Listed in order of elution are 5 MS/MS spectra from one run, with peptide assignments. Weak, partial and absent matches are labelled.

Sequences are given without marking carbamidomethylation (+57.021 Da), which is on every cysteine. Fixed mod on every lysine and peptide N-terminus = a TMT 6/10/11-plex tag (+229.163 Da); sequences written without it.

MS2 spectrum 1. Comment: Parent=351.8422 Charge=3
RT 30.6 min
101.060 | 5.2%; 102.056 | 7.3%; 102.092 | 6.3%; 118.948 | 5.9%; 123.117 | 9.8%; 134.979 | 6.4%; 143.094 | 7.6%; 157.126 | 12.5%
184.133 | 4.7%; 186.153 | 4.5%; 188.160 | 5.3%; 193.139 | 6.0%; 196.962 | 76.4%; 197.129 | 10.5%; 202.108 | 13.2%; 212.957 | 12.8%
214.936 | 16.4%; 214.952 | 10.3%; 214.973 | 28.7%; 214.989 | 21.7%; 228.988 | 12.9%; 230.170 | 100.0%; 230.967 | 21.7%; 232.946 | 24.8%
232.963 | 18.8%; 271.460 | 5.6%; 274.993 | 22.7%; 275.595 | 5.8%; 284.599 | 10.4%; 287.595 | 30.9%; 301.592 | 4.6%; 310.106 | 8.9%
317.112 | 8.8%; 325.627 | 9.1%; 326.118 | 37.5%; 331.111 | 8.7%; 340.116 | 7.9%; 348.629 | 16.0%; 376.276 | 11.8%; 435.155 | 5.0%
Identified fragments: nothing assigned
Hits: no confident match

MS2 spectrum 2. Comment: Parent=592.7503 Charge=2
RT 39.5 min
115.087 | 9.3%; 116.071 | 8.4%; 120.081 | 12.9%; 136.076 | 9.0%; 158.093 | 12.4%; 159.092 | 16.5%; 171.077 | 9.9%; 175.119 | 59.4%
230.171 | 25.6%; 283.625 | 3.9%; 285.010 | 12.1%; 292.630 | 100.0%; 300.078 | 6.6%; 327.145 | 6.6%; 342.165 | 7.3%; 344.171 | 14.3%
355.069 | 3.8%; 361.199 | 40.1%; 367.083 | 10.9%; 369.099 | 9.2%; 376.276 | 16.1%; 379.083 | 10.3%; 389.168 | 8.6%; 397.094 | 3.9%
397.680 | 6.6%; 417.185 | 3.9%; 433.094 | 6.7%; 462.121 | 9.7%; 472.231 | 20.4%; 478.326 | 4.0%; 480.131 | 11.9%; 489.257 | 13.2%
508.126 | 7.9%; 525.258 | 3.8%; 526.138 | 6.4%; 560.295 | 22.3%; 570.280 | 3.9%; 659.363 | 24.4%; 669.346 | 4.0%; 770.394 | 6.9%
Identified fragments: nothing assigned
Hits: none found

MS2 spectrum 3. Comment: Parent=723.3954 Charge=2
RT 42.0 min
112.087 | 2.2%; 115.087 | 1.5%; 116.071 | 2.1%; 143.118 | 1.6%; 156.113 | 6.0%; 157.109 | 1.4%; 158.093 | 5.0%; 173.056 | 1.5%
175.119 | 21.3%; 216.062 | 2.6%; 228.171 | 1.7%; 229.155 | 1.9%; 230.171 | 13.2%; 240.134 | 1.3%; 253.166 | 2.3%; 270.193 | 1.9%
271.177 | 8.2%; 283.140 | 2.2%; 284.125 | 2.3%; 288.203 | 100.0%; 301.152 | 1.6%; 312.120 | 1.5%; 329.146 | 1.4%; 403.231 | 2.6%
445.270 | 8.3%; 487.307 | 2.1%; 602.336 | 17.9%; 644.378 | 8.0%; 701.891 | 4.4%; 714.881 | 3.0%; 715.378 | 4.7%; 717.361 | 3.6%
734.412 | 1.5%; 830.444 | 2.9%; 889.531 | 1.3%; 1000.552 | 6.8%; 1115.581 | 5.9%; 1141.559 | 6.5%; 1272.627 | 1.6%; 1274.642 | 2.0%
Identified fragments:
175.119 → y1 +R
288.203 → y2 +L
403.231 → y3 +D
715.378 → y6 +TPN
157.109 → y1-H2O
158.093 → y1-NH3
270.193 → y2-H2O
271.177 → y2-NH3
1141.559 → b8-NH3
714.881 → precursor-NH3^2
112.087 → imm(R-NH3)
230.171 → tag ion
Hits:
  TPRM[+15.9949]TPNDLR, 0.65
  another sequence or form, 0.35

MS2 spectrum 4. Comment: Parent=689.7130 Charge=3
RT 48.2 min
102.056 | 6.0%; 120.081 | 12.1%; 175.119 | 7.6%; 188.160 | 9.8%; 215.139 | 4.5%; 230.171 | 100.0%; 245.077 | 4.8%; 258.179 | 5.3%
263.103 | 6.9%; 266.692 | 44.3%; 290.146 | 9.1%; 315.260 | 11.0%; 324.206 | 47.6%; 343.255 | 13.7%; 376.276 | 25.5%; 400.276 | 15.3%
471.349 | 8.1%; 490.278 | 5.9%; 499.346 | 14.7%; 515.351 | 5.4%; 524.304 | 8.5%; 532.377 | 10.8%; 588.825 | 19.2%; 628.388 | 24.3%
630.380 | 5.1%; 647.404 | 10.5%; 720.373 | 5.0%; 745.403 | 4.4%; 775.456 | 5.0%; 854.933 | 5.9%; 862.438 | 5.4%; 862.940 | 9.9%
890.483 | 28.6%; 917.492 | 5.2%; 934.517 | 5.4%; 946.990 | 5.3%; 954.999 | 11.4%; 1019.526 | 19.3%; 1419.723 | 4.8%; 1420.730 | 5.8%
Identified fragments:
376.276 → y1 +K
532.377 → y2 +R
266.692 → y2^2
647.404 → y3 +D
324.206 → y3^2
934.517 → y6 +TAD
524.304 → y7^2 +I
588.825 → y8^2 +E
862.438 → y13^2
343.255 → b1 +L
400.276 → b2 +G
499.346 → b3 +V
628.388 → b4 +E
775.456 → b5 +F
890.483 → b6 +D
1019.526 → b7 +E
1419.723 → b11
515.351 → y2-NH3
258.179 → y2-NH3^2
630.380 → y3-NH3
745.403 → y4-NH3
917.492 → y6-NH3
1420.730 → y10-H2O
315.260 → a1
471.349 → a3
215.139 → int(IT)
245.077 → int(DE)
263.103 → int(FD)
102.056 → imm(E)
120.081 → imm(F)
230.171 → tag ion
862.940 → y13^2 13C
Hits:
  LGVEFDEITADDRK with an M+1 precursor, 0.90

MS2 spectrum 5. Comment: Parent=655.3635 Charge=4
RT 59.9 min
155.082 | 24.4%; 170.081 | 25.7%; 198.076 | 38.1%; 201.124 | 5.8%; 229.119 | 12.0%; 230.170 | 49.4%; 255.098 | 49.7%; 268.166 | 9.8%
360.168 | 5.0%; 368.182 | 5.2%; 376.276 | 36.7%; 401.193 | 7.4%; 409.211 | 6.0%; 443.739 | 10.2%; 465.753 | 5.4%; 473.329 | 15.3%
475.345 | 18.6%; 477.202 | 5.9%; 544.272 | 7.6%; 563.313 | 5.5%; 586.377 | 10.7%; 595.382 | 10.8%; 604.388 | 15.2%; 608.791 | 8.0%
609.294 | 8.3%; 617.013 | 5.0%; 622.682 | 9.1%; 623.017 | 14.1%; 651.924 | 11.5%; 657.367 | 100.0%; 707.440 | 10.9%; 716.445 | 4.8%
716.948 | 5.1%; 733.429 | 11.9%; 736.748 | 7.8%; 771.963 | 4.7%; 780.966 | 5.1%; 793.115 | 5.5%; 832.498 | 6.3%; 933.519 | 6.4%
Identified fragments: nothing assigned
Hits: unknown

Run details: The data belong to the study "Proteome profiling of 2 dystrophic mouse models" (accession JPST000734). The biological source of the sample is Mus musculus. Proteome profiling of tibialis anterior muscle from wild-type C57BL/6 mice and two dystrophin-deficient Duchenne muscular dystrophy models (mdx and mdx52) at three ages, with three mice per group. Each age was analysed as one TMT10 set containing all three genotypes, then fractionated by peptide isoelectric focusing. Recorded for this sample: strain: C57BL/6 background; material: tibialis anterior muscle; health: mixed: healthy and Duchenne muscular dystrophy models; time: 80 weeks of age; multiplexed genotypes: wild type, mdx, mdx52 (3 mice each); fraction: IEF fraction 01. Protein digestion was performed with trypsin. These are HCD spectra acquired on Q Exactive.